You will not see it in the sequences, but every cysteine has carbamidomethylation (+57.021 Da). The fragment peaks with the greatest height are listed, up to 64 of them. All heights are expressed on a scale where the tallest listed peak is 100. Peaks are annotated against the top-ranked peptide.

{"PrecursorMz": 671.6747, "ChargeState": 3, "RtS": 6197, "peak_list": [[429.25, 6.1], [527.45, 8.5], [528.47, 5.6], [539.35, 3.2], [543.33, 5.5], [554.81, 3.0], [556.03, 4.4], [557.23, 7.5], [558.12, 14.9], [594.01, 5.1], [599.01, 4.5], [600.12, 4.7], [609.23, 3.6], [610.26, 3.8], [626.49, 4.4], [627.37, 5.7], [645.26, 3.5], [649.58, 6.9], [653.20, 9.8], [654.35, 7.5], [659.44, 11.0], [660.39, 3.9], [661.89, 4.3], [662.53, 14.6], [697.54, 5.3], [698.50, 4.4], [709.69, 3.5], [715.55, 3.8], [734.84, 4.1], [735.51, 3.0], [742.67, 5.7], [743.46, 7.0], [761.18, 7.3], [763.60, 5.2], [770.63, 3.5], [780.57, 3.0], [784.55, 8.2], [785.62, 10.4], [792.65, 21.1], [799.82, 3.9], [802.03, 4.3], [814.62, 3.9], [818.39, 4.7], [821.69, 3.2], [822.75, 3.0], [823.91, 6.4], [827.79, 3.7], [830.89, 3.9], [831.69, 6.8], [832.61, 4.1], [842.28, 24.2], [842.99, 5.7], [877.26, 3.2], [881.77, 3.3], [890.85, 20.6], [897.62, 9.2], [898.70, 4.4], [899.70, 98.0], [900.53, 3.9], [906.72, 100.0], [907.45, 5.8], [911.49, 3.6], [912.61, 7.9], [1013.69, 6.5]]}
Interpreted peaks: none
Leading candidate: unassigned

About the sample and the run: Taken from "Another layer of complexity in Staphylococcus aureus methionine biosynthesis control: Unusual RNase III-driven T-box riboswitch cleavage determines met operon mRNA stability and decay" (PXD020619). Organism: Staphylococcus aureus subsp. aureus str. Newman. The protease here was trypsin. Spectra were acquired by CID fragmentation. Expect fragment mass errors of up to 0.5 m/z.